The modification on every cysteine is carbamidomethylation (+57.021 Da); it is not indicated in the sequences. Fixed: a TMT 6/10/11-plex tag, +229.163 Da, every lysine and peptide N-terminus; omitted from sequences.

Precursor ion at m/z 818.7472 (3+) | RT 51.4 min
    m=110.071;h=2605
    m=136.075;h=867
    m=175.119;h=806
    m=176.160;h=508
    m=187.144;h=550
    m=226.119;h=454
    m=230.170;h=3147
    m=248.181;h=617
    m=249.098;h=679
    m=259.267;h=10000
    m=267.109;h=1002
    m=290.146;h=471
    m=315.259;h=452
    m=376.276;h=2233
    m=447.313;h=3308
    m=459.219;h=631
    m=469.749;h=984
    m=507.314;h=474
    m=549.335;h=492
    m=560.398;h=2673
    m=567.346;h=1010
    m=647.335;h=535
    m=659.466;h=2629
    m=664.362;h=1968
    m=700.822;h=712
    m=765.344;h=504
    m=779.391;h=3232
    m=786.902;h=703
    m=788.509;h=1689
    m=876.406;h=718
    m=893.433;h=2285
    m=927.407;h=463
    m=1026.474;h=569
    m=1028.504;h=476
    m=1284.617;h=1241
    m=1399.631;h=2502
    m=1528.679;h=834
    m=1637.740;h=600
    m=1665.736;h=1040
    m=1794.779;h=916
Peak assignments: 110.071 imm H, 136.075 imm Y, 230.170 intact tag, 249.098 int EH-H2O, 267.109 int EH, 376.276 y1, 447.313 y2, 549.335 b2, 560.398 y3, 647.335 b3-NH3, 659.466 y4, 664.362 b3, 779.391 b4, 788.509 y5, 876.406 b5-NH3, 893.433 b5, 1284.617 b8, 1399.631 b9, 1528.679 b10, 1637.740 a11, 1665.736 b11, 1794.779 b12
Interpretation: YRDN[+0.9840]NYLDDEHEVIAK at M+1
Conf.: medium
Alternatives: YRDNN[+0.9840]YLDDEHEVIAK at M+1 (very low)
Protein match: Spore coat protein E (cotE, P14016) | Location: 91-106 | Observed mass: 2453.220 Da (M+1 peak)

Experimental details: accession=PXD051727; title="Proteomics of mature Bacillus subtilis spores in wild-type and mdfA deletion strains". The biological material was derived from Bacillus subtilis PY79. Sample details: strain: PY79; material: mature spores; extract: high pH reversed-phase peptide fraction; fraction: 2. Protease for the digest: trypsin. Instrument for these spectra: Orbitrap Fusion.